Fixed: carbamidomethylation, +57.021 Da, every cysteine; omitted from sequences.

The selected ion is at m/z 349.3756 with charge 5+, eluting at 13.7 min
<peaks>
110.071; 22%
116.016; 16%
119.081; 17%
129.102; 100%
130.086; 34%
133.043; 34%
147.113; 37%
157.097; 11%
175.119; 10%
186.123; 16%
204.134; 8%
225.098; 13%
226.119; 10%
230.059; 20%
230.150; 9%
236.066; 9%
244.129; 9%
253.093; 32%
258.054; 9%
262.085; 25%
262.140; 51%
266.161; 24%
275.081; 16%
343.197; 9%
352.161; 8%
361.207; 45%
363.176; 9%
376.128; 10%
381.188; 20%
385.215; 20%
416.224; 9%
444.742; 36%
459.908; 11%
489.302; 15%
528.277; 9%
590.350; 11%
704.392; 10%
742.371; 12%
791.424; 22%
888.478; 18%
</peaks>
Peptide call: TCNVN(deam)HKPSNTKVDK - strong, 85% / TCN(deam)VNHKPSNTKVDK - very weak, 10%
Formula: C71H119N23O26S | Precursor error: -0.1 ppm | Backbone bonds with an ion: 11 of 14 | Source protein: Immunoglobulin heavy constant gamma 3 (IGHG3, P01860) | Position in protein: 82-96 | Protein's organism: Homo sapiens | Precursor neutral mass: 1741.842 Da | Order not fixed by the main ion series: T1-C2, V4-N5, H6-K7
Labelled peaks, assuming the first: y1+ = 147.113, y2+ = 262.140, y3+ = 361.207, y4+ = 489.302, y5+ = 590.350, y6+ = 704.392, y7+ = 791.424, y8+ = 888.478, y8++ = 444.742, y10+++ = 385.215, b2+ = 262.085, b3+ = 376.128, y1-H2O+ = 129.102, y1-NH3+ = 130.086, y2-H2O+ = 244.129, y3-H2O+ = 343.197, int. N(deam)H-CO = 225.098, int. TK = 230.150, int. N(deam)H = 253.093, int. HK = 266.161, int. CN = 275.081, int. VN(deam)H = 352.161, int. N(deam)HK = 381.188, int. PSNTK = 528.277, imm. H = 110.071, imm. C(cam) = 133.043

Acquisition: The sample was taken from Homo sapiens. Ions fragmented via HCD.